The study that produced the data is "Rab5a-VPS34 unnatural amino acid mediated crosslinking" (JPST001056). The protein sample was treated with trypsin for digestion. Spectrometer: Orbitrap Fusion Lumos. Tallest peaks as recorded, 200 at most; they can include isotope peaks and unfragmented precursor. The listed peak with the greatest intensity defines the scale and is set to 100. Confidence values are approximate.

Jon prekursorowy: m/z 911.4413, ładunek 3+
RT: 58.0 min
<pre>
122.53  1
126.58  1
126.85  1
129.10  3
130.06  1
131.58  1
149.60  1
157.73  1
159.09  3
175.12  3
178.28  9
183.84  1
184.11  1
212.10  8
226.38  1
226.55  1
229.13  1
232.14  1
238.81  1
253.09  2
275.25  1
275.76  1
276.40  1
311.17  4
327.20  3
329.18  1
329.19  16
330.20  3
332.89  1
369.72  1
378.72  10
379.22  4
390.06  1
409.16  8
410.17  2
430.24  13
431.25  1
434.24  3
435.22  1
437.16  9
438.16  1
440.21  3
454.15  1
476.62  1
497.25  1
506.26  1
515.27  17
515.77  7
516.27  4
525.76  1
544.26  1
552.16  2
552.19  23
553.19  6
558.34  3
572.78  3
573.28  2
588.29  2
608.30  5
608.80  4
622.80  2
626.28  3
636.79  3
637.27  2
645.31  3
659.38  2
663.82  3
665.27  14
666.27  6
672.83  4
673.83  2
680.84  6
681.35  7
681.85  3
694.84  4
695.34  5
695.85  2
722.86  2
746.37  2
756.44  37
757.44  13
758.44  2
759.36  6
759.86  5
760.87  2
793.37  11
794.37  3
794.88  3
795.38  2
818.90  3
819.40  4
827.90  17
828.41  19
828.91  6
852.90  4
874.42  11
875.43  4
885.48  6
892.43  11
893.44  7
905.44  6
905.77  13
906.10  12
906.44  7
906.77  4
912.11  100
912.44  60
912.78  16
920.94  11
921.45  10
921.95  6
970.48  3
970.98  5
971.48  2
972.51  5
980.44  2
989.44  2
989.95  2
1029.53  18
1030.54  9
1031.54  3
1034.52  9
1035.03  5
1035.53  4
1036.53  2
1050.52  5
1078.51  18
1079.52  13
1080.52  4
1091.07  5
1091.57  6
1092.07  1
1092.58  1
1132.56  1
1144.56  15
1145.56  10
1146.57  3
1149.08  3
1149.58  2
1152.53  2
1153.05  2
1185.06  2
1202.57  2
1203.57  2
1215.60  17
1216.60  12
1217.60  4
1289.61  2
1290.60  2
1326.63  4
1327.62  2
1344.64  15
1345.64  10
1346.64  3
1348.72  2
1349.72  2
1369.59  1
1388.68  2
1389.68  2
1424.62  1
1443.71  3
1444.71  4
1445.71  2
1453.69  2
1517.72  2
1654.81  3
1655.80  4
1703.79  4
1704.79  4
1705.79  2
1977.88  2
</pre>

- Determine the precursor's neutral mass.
  Computed: 2731.302 Da. Method: (m/z − 1.00728) × 3.

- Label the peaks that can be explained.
  imm W (159.09); y1 (175.12); int PN-CO (184.11); int PN (212.10); y2 (232.14); int HD (253.09); int PNV (311.17); int PTK (327.20); y3 (329.19); y3 iso1 (330.20); y7-H2O^2 (369.72); y7^2 (378.72); y7^2 iso1 (379.22); a4 (409.16); a4 iso1 (410.17); y4 (430.24); y4 iso1 (431.25); y8-H2O^2 (434.24); b4 (437.16); b4 iso1 (438.16); int PNVE (440.21); int VWPN (497.25); y10-H2O^2 (506.26); y10^2 (515.27); y10^2 iso1 (515.77); y10^2 iso2 (516.27); b5 (552.19); b5 iso1 (553.19); y5 (558.34); y11^2 (572.78); y11^2 iso1 (573.28); b10^2 (588.29); y12^2 (608.30); y12^2 iso1 (608.80); int PNVEAD (626.28); b11-NH3^2 (636.79); a6 (637.27); b11^2 (645.31); y6 (659.38); y13-H2O^2 (663.82); b6 (665.27); b6 iso1 (666.27); y13^2 (672.83); b12^2 (694.84); b12^2 iso1 (695.34); b12^2 iso2 (695.85); y7 (756.44); y7 iso1 (757.44); y7 iso2 (758.44); b13^2 (759.36); b13^2 iso1 (759.86); b7 (793.37); b7 iso1 (794.37); b14^2 (794.88); b14^2 iso1 (795.38); y16-H2O^2 (818.90); y16-NH3^2 (819.40); y16^2 (827.90); y16^2 iso1 (828.41); y16^2 iso2 (828.91); b8-H2O (874.42); b8-H2O iso1 (875.43); y8 (885.48); b8 (892.43); b8 iso1 (893.44); precursor-H2O^3 (905.44); precursor-NH3^3 (905.77); precursor-NH3^3 iso1 (906.10); precursor-NH3^3 iso2 (906.44); precursor-NH3^3 iso3 (906.77); y17^2 (920.94); y17^2 iso1 (921.45); y17^2 iso2 (921.95); y18^2 (970.48); y18^2 iso1 (970.98); y18^2 iso2 (971.48); y9 (972.51); y10 (1029.53); y10 iso1 (1030.54); y10 iso2 (1031.54); y19^2 (1034.52); y19^2 iso1 (1035.03); y19^2 iso2 (1035.53); a9 (1050.52); b9 (1078.51); b9 iso1 (1079.52); b9 iso2 (1080.52); y20^2 (1091.07); y20^2 iso1 (1091.57); y20^2 iso2 (1092.07); y20^2 iso3 (1092.58); y11 (1144.56); y11 iso1 (1145.56); y11 iso2 (1146.57); b22^2 (1202.57); y12 (1215.60); y12 iso1 (1216.60); y12 iso2 (1217.60); b11 (1289.61); b11 iso1 (1290.60); y13-H2O (1326.63); y13-H2O iso1 (1327.62); y13 (1344.64); y13 iso1 (1345.64); y13 iso2 (1346.64); b12 (1388.68); b12 iso1 (1389.68); y14 (1443.71); y14 iso1 (1444.71); y14 iso2 (1445.71); b13 (1517.72); y16 (1654.81); y16 iso1 (1655.80); b15 (1703.79); b15 iso1 (1704.79); b15 iso2 (1705.79)

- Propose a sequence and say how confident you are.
    [-17.0265]-QGMHDLKVWPNVEADGSEPTKTPGR (near certain)